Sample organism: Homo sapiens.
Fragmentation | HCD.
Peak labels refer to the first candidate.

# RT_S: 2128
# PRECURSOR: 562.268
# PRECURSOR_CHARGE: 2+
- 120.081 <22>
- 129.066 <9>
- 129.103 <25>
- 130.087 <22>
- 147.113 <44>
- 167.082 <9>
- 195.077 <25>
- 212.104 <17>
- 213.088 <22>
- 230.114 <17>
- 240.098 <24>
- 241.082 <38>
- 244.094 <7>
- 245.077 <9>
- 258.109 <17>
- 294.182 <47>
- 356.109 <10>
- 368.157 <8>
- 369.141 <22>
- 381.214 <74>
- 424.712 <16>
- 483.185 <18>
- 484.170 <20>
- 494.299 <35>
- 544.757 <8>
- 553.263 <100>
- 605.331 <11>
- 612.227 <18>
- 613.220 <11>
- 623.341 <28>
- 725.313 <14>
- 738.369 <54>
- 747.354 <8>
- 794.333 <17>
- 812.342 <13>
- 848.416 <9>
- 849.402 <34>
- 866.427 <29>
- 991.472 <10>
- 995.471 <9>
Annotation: 147.11 is y1; 294.18 is y2; 381.21 is y3; 494.30 is y4; 623.34 is y5; 738.37 is y6; 866.43 is y7; 995.47 is y8; 258.11 is b2; 129.10 is y1-H2O; 130.09 is y1-NH3; 605.33 is y5-H2O; 848.42 is y7-H2O; 849.40 is y7-NH3; 424.71 is y7-H2O^2+; 240.10 is b2-H2O; 241.08 is b2-NH3; 368.16 is b3-H2O; 369.14 is b3-NH3; 483.19 is b4-H2O; 484.17 is b4-NH3; 612.23 is b5-H2O; 725.31 is b6-H2O; 812.34 is b7-H2O; 230.11 is a2; 553.26 is p-H2O^2+; 244.09 is internal-QD; 245.08 is internal-DE; 120.08 is imm. F
Match: QEQDELSFK [99%]
PTMs: none
Theoretical neutral mass: 1122.5193 Da
Bonds covered: 8 of 8
Species: Homo sapiens
Observed mass: 1122.521 Da
Stretches of unproven order: none